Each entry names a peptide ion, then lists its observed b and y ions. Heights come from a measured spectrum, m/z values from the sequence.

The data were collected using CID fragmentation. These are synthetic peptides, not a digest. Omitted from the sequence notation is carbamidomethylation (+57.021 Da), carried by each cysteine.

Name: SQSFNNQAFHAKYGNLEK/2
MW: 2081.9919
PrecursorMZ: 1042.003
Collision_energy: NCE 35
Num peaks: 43
303.130 1 b3
389.239 5 y3
450.198 1 b4
503.282 5 y4
530.283 2 y9^2
560.304 33 y5
564.241 4 b5
581.257 2 b10^2
616.776 1 b11^2
639.336 1 y11^2
678.284 7 b6
680.823 3 b12^2
703.365 1 y12^2
723.367 73 y6
760.386 7 y13^2
762.355 5 b13^2
806.343 12 b7
847.887 9 b15^2
851.462 56 y7
877.380 7 b8
890.942 28 y15^2
904.429 33 b16^2
922.499 60 y8
934.458 87 y16^2
968.950 66 b17^2
998.487 7 y17^2
1024.448 100 b9
1059.558 58 y9
1161.507 52 b10
1206.627 57 y10
1232.544 55 b11
1277.664 48 y11
1360.639 56 b12
1405.722 13 y12
1519.765 14 y13
1523.703 8 b13
1580.724 8 b14
1633.808 12 y14
1694.767 9 b15
1780.877 2 y15
1807.851 6 b16
1867.909 3 y16
1936.894 2 b17

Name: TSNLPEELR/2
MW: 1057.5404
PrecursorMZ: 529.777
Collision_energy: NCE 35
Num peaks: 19
175.119 1 y1
189.087 3 b2
273.648 1 y4^2
288.203 4 y2
303.130 13 b3
322.174 2 y5^2
378.716 1 y6^2
416.214 42 b4
417.246 8 y3
435.738 8 y7^2
479.254 2 y8^2
513.267 1 b5
546.288 2 y4
643.341 100 y5
756.425 11 y6
771.352 2 b7
870.468 18 y7
884.436 1 b8
957.500 1 y8

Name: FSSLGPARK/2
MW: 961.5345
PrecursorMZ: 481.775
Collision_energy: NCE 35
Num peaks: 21
147.113 1 y1
235.108 10 b2
236.156 2 y4^2
264.666 6 y5^2
303.214 2 y2
321.208 5 y6^2
322.140 8 b3
364.724 54 y7^2
374.251 1 y3
408.240 37 y8^2
408.722 37 b8^2
435.224 3 b4
471.304 42 y4
492.245 2 b5
528.325 100 y5
589.298 1 b6
641.409 24 y6
660.335 1 b7
728.441 30 y7
815.473 7 y8
816.436 9 b8

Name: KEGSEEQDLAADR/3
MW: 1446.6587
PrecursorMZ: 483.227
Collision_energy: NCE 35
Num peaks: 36
158.087 1 b3^2
175.119 2 y1
181.095 1 y3^2
216.614 2 y4^2
258.145 1 b2
266.124 1 b5^2
273.156 7 y5^2
290.146 7 y2
315.166 1 b3
330.645 5 b6^2
330.669 5 y6^2
361.183 59 y3
394.675 21 b7^2
394.698 21 y7^2
402.198 2 b4
432.220 100 y4
452.188 19 b8^2
459.220 1 y8^2
508.730 33 b9^2
523.741 1 y9^2
531.241 7 b5
544.249 27 b10^2
545.304 21 y5
567.257 1 y10^2
579.767 5 b11^2
595.768 2 y11^2
637.281 1 b12^2
660.284 30 b6
660.289 30 y12^2
660.331 30 y6
788.342 5 b7
788.390 5 y7
903.369 8 b8
917.432 1 y8
1016.453 1 b9
1046.475 1 y9

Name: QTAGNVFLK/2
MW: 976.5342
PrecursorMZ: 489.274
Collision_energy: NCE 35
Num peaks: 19
147.113 20 y1
230.114 13 b2
260.197 28 y2
301.151 3 b3
310.692 1 y5^2
339.203 1 y6^2
358.172 1 b4
374.721 33 y7^2
407.265 100 y3
425.245 4 y8^2
472.215 62 b5
506.334 73 y4
571.283 2 b6
620.377 19 y5
677.398 50 y6
718.352 2 b7
748.435 44 y7
831.436 6 b8
849.483 13 y8

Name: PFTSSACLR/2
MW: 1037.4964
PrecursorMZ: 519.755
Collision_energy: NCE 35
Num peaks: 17
175.119 2 y1
245.128 25 b2
260.139 1 y4^2
288.203 2 y2
346.176 13 b3
347.171 2 y6^2
433.208 4 b4
448.234 7 y3
471.229 2 y8^2
520.240 1 b5
591.277 1 b6
606.303 17 y5
693.335 32 y6
751.308 1 b7
794.383 100 y7
864.392 1 b8
941.451 11 y8

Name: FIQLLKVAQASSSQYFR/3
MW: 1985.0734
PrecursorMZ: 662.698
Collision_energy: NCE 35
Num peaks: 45
243.129 4 y3^2
261.160 24 b2
307.158 2 y4^2
322.187 19 y2
350.674 10 y5^2
372.244 1 b6^2
389.218 27 b3
394.190 3 y6^2
437.706 8 y7^2
457.297 9 b8^2
473.225 17 y8^2
485.251 41 y3
502.302 18 b4
521.326 27 b9^2
537.254 24 y9^2
556.845 52 b10^2
572.773 27 y10^2
600.361 44 b11^2
613.309 45 y4
615.386 42 b5
622.307 11 y11^2
643.877 24 b12^2
686.354 33 y12^2
687.393 10 b13^2
700.341 65 y5
742.896 44 y13^2
743.481 25 b6
751.422 40 b14^2
787.373 81 y6
799.438 93 y14^2
832.954 65 b15^2
842.550 14 b7
863.468 100 y15^2
874.405 60 y7
906.488 42 b16^2
913.587 38 b8
920.010 9 y16^2
945.442 33 y8
1041.646 17 b9
1073.501 7 y9
1112.683 11 b10
1144.538 1 y10
1199.715 3 b11
1286.747 1 b12
1373.779 1 b13

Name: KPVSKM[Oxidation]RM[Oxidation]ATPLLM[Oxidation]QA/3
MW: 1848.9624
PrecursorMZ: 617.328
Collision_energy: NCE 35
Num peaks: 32
218.114 4 y2
226.155 1 b2
325.223 1 b3
344.197 1 b6^2
365.149 7 y3
412.255 2 b4
422.247 1 b7^2
478.233 4 y4
495.765 3 b8^2
531.283 7 b9^2
540.350 5 b5
582.299 55 y10^2
591.317 18 y5
630.334 1 b11^2
655.817 2 y11^2
686.876 25 b12^2
687.386 25 b6
688.370 7 y6
743.418 68 b13^2
763.380 2 y13^2
789.417 2 y7
812.915 3 y14^2
816.935 100 b14^2
843.487 3 b7
860.455 2 y8
861.441 21 y15^2
880.965 6 b15^2
990.522 1 b8
1007.490 1 y9
1061.559 1 b9
1163.591 1 y10
1438.721 1 y12

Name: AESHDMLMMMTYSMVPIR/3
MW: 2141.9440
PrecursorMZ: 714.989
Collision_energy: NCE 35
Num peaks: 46
201.087 1 b2
213.093 2 b4^2
288.119 4 b3
288.203 4 y2
308.186 1 y5^2
336.126 1 b6^2
351.702 2 y6^2
385.256 89 y3
392.668 2 b7^2
425.178 3 b4
433.234 4 y7^2
458.189 5 b8^2
484.324 65 y4
523.709 12 b9^2
540.205 10 b5
549.278 10 y9^2
589.229 10 b10^2
615.365 51 y5
639.753 26 b11^2
671.245 14 b6
680.318 14 y11^2
702.397 85 y6
736.860 3 y12^2
764.801 46 b13^2
784.329 12 b7
802.380 7 y13^2
830.321 40 b14^2
859.894 4 y14^2
865.460 28 y7
879.855 100 b15^2
915.370 14 b8
928.381 6 b16^2
928.423 6 y15^2
966.508 15 y8
971.939 6 y16^2
984.923 10 b17^2
1036.461 2 y17^2
1046.410 10 b9
1097.548 5 y9
1177.451 4 b10
1228.589 4 y10
1278.499 2 b11
1441.562 1 b12
1528.594 1 b13
1855.756 1 b16
1855.840 1 y15

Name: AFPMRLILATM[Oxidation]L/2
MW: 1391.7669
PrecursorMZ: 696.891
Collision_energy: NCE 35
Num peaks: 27
219.113 1 b2
279.137 12 y2
316.166 1 b3
380.185 24 y3
415.241 3 b7^2
447.206 1 b4
451.222 21 y4
507.302 1 b9^2
539.312 3 y9^2
557.826 6 b10^2
564.306 36 y5
587.838 100 y10^2
603.307 3 b5
631.343 63 b11^2
661.372 10 y11^2
677.390 7 y6
716.391 4 b6
790.474 4 y7
829.475 49 b7
942.559 54 b8
946.575 1 y8
1013.596 49 b9
1077.616 1 y9
1114.644 21 b10
1174.669 5 y10
1261.680 2 b11
1321.737 1 y11

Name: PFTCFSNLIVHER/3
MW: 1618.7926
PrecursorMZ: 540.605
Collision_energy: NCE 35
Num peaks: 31
175.119 7 y1
221.114 5 y3^2
245.128 11 b2
270.648 10 y4^2
304.162 8 y2
327.190 8 y5^2
346.176 4 b3
383.732 5 y6^2
440.754 2 y7^2
441.220 35 y3
484.270 23 y8^2
506.207 6 b4
540.289 4 y4
557.804 9 y9^2
637.819 15 y10^2
653.275 44 b5
653.373 44 y5
658.826 3 b11^2
688.343 100 y11^2
723.348 8 b12^2
740.307 2 b6
761.877 29 y12^2
766.457 5 y6
854.350 20 b7
880.500 2 y7
967.434 23 b8
967.532 23 y8
1080.518 4 b9
1114.600 3 y9
1179.587 1 b10
1274.631 1 y10

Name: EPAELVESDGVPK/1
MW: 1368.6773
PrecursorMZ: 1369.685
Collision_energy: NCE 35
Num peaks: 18
400.255 6 y4
427.182 1 b4
515.282 2 y5
540.266 4 b5
602.314 14 y6
639.335 20 b6
731.357 10 y7
768.377 9 b7
830.425 3 y8
855.409 4 b8
943.509 10 y9
970.436 24 b9
1027.458 35 b10
1072.552 10 y10
1126.526 100 b11
1143.589 25 y11
1223.579 1 b12
1240.642 52 y12

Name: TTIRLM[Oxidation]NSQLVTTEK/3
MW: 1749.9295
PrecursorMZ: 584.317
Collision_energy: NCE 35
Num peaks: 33
189.105 1 y3^2
203.103 10 b2
276.155 2 y2
289.163 11 y5^2
293.190 1 b5^2
316.187 2 b3
345.705 8 y6^2
366.707 6 b6^2
377.203 6 y3
409.735 3 y7^2
423.729 6 b7^2
453.251 10 y8^2
467.245 23 b8^2
472.288 11 b4
478.251 29 y4
510.272 10 y9^2
531.274 40 b9^2
577.319 44 y5
637.350 8 b11^2
640.332 6 y11^2
687.874 4 b12^2
690.403 46 y6
718.382 12 y12^2
732.407 8 b6
774.924 100 y13^2
818.462 30 y7
825.448 6 y14^2
846.450 5 b7
905.494 4 y8
933.482 5 b8
1019.537 4 y9
1061.541 6 b9
1279.656 1 y11

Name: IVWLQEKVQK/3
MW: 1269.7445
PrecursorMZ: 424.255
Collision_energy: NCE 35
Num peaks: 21
138.089 1 y2^2
147.113 1 y1
213.160 8 b2
251.671 1 y4^2
275.171 1 y2
316.192 1 y5^2
374.240 1 y3
380.222 1 y6^2
399.239 1 b3
436.764 2 y7^2
449.263 1 b7^2
498.797 1 b8^2
502.335 2 y4
512.323 1 b4
529.803 100 y8^2
562.827 1 b9^2
579.338 11 y9^2
759.436 1 y6
769.424 1 b6
872.520 1 y7
996.588 1 b8